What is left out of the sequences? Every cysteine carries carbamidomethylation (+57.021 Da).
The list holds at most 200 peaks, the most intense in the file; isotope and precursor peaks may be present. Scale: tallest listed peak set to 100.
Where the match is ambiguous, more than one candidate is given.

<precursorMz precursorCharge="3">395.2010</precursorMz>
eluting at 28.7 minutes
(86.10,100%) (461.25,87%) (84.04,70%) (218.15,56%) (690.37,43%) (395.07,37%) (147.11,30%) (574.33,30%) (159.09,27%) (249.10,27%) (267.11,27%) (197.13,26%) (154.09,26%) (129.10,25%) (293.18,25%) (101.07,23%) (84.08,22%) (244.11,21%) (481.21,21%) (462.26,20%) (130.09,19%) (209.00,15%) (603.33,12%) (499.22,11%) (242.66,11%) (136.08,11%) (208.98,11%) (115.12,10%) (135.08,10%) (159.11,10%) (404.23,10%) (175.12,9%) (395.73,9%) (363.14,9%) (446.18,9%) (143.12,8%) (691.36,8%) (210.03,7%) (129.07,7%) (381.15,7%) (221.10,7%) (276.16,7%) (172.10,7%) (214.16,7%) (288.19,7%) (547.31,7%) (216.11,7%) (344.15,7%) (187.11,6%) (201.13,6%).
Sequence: EHNTQLGWAK, 0.99
PTMs: none
Formula: C52H78N16O16
Precursor error: +2.5 ppm
Backbone bonds with an ion: 7 of 9
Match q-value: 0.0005
Annotated peaks: imm L/I (86.10); y4 (461.25); imm E-H2O (84.04); y2 (218.15); y1 (147.11); y5 (574.33); imm W (159.09); b2-H2O (249.10); b2 (267.11); y1-H2O (129.10); imm Q (101.07); imm K-NH3 (84.08); int GW (244.11); int HNTQ (481.21); y4 isotope (462.26); y1-NH3 (130.09); y3 (404.23); b3-H2O (363.14); b3 (381.15); int GW-CO (216.11); y2-NH3 (201.13)

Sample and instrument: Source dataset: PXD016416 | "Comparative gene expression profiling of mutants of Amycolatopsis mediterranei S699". The sample was obtained from Amycolatopsis mediterranei S699. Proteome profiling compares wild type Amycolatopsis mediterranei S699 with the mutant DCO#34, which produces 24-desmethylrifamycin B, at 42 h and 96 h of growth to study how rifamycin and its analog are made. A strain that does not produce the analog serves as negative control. Experimental condition: material: cells. The protease here was trypsin. The instrument used was Q Exactive.